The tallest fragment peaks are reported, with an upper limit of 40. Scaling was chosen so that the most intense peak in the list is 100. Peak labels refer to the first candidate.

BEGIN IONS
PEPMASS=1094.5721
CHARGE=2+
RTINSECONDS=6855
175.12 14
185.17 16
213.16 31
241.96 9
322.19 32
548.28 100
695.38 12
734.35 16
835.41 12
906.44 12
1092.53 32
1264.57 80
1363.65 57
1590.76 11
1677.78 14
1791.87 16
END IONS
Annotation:
| m/z | ion |
|---|---|
| 548.28 | y4 |
| 1264.57 | y10 |
| 1363.65 | y11 |
| 322.19 | y2 |
| 1092.53 | y8 |
| 213.16 | b2 |
| 185.17 | a2 |
| 734.35 | y5 |
| 1791.87 | y15 |
| 175.12 | y1 |
| 1677.78 | y14 |
| 695.38 | b7-17 |
| 835.41 | y6 |
| 906.44 | y7 |
| 1590.76 | y13 |
Rank 1: VLIANSNLVGDWATWPEFR 80%; else VLLANSNLVGDWATWPEFR 5%
The I/L forms fit the peaks equally well.
Precursor neutral mass: 2187.130 Da

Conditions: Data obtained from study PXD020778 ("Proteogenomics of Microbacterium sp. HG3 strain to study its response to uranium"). Biological source: Microbacterium sp. Conditions of this sample: strain: HG3. The digestion used trypsin. Instrument of acquisition: Q Exactive HF.